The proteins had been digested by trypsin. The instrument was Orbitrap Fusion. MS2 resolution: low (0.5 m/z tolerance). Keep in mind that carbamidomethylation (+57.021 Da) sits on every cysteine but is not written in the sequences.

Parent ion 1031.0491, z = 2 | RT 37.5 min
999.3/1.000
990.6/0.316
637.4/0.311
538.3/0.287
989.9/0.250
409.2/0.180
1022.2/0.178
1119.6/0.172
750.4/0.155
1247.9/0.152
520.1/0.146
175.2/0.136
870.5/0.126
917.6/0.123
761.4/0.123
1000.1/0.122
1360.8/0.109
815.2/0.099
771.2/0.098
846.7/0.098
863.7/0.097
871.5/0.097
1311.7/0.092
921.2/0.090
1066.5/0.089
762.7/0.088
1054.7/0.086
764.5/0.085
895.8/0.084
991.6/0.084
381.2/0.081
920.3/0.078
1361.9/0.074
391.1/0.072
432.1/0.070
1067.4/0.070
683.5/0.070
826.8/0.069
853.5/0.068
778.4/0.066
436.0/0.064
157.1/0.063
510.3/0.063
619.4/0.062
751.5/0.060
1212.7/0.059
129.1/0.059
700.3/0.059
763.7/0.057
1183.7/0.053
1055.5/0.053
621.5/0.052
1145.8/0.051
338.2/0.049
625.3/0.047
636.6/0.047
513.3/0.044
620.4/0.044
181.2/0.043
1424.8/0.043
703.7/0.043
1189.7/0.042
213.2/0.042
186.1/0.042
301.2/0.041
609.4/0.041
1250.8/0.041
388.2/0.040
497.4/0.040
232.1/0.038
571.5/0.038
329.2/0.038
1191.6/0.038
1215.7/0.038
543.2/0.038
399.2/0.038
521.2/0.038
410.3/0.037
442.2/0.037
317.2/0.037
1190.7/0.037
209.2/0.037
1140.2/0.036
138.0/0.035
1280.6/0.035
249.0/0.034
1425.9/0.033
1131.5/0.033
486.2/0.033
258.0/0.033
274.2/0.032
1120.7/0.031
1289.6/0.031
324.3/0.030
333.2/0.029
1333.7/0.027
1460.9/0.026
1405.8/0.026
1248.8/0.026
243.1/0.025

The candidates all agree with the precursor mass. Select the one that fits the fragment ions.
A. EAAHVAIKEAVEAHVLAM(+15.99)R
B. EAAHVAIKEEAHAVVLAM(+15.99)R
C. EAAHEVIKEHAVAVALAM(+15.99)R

C; EAAHEVIKEHAVAVALAM(+15.99)R. b and y ions matched to peaks: 11 for A, 7 for B and 17 for C.

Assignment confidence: very strong
What each peak is: {"175.2": "y1", "846.7": "y8", "917.6": "y9", "1054.7": "y10", "1183.7": "y11", "1311.7": "y12", "1424.8": "y13", "762.7": "y14++", "895.8": "y16++", "409.2": "b4", "538.3": "b5", "637.4": "b6", "750.4": "b7", "1215.7": "b11", "870.5": "b17++", "157.1": "y1-H2O", "391.1": "b4-H2O", "520.1": "b5-H2O", "619.4": "b6-H2O", "990.6": "b9-NH3", "381.2": "a4", "510.3": "a5", "609.4": "a6", "1022.2": "parent-H2O++", "410.3": "b4 isotope", "521.2": "b5-H2O isotope", "751.5": "b7 isotope", "991.6": "b9-NH3 isotope", "1055.5": "y10 isotope", "1425.9": "y13 isotope"}